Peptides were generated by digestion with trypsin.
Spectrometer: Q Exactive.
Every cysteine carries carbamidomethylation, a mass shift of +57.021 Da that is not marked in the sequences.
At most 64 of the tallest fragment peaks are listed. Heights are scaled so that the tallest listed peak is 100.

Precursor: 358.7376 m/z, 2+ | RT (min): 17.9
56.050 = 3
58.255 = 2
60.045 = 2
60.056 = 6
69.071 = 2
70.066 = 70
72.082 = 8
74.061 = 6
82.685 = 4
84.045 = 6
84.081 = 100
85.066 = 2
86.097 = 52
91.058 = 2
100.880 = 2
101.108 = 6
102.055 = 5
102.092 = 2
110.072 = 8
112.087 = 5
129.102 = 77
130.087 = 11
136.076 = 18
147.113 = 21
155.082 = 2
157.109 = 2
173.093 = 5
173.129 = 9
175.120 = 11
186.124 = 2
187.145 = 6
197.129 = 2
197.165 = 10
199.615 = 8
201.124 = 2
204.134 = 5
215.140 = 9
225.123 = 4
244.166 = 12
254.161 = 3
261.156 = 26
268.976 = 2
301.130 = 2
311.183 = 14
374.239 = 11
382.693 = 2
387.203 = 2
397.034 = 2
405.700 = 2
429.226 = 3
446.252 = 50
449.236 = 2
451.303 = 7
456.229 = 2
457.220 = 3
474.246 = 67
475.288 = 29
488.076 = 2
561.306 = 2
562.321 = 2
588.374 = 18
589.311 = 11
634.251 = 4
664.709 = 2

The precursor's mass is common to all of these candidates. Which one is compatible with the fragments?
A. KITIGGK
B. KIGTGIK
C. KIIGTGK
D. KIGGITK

A, peptide KITIGGK. In terms of matched b and y ions, the counts are 6 for A, 3 for B, 4 for C and 3 for D.

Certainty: near certain
Marked peaks:
imm(K-NH3) 84.081
y1-H2O 129.102
imm(L/I) 86.097
y5 475.288
y3 261.156
y1 147.113
y6 588.374
y1-NH3 130.087
y4 374.239
a1 101.108
imm(T) 74.061
y2 204.134
y2-H2O 186.124